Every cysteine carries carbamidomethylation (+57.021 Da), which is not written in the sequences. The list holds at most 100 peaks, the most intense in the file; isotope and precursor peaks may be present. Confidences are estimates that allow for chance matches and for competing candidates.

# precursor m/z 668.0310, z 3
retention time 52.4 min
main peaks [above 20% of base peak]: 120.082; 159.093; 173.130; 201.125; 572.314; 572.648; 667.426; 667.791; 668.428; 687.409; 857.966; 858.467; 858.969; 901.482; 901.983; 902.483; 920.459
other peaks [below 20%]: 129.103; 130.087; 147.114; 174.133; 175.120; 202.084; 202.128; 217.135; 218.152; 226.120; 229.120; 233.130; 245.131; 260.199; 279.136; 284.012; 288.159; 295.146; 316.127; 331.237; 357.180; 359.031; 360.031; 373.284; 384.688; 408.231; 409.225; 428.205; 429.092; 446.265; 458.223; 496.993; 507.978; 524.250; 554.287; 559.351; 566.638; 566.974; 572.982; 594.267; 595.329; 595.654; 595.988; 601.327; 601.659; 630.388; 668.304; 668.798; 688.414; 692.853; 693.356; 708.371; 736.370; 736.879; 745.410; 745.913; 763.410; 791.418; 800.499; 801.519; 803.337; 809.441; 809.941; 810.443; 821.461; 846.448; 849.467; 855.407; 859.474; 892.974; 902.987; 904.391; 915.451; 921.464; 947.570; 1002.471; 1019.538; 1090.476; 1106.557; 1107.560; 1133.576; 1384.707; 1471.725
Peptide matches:
1) SLSPQEREQFLGALDLAK [secure]
Modifications: none | Formula: C88H144N24O29 | Calculated monoisotopic mass: 2001.0531 Da | Precursor error: +9.0 ppm | From protein: L-dopachrome tautomerase (DCT, P40126) | Protein positions: 132-149
Fragment annotation: 120.08 Imm-F, 129.10 y1-18, 130.09 y1-17, 147.11 y1, 173.13 a2, 174.13 a2 M+1, 201.13 b2, 202.13 b2 M+1, 218.15 y2, 226.12 PQ internal, 229.12 LD internal, 288.16 b3, 331.24 y3, 357.18 GALD internal, 446.27 y4, 559.35 y5, 572.31 y15^3+, 572.65 y15^3+ M+1, 572.98 y15^3+ M+2, 601.33 y16^3+, 601.66 y16^3+ M+1, 630.39 y6, 687.41 y7, 688.41 y7 M+1, 745.41 y13^2+, 745.91 y13^2+ M+1, 800.50 y8, 809.44 y14^2+, 809.94 y14^2+ M+1, 810.44 y14^2+ M+2, 857.97 y15^2+, 858.47 y15^2+ M+1, 858.97 y15^2+ M+2, 859.47 y15^2+ M+3, 892.97 b16^2+, 901.48 y16^2+, 901.98 y16^2+ M+1, 902.48 y16^2+ M+2, 902.99 y16^2+ M+3, 947.57 y9

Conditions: Biological source: Homo sapiens. Fragmentation was carried out by HCD.